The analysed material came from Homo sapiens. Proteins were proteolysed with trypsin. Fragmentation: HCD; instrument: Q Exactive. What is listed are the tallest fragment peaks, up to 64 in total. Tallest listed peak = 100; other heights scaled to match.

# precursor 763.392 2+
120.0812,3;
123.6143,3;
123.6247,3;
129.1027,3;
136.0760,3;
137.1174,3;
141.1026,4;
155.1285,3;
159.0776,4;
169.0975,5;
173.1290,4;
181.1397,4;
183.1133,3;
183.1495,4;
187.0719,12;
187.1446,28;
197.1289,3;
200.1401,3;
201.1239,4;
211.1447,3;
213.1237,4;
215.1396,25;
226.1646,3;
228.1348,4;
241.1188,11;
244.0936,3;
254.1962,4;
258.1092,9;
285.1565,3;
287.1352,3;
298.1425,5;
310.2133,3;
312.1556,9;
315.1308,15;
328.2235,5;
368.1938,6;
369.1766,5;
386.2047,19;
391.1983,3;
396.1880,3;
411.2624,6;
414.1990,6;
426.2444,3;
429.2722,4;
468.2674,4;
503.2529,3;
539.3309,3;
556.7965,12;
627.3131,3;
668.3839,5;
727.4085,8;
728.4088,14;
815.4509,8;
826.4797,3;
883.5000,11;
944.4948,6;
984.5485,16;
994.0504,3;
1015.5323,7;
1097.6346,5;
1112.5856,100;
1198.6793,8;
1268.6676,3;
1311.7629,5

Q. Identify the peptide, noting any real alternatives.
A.
1. GEAGVPAEFSIWTR(+6.02): 99%

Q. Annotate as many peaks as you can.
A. 181.1397 (y1 +R(+6.02)) | 468.2674 (y3 +WT) | 668.3839 (y5 +SI) | 815.4509 (y6 +F) | 944.4948 (y7 +E) | 1015.5323 (y8 +A) | 1112.5856 (y9 +P) | 556.7965 (y9++) | 1268.6676 (y11 +GV) | 187.0719 (b2 +GE) | 258.1092 (b3 +A) | 315.1308 (b4 +G) | 414.1990 (b5 +V) | 396.1880 (b5-H2O) | 159.0776 (a2) | 287.1352 (a4) | 386.2047 (a5) | 141.1026 (internal PA-CO) | 169.0975 (internal PA) | 173.1290 (internal SI-CO) | 183.1133 (internal SI-H2O) | 197.1289 (internal VP) | 201.1239 (internal SI) | 228.1348 (internal AGV) | 298.1425 (internal PAE) | 120.0812 (imm F)

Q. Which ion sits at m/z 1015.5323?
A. At m/z 1015.5323: y8, corresponding to the last 8 residues (AEFSIWTR), charge 1+.

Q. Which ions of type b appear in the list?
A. b2, b3, b4 and b5.

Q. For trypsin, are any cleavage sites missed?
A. No, none.

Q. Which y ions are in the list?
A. y1, y3, y5, y6, y7, y8, y9 and y11.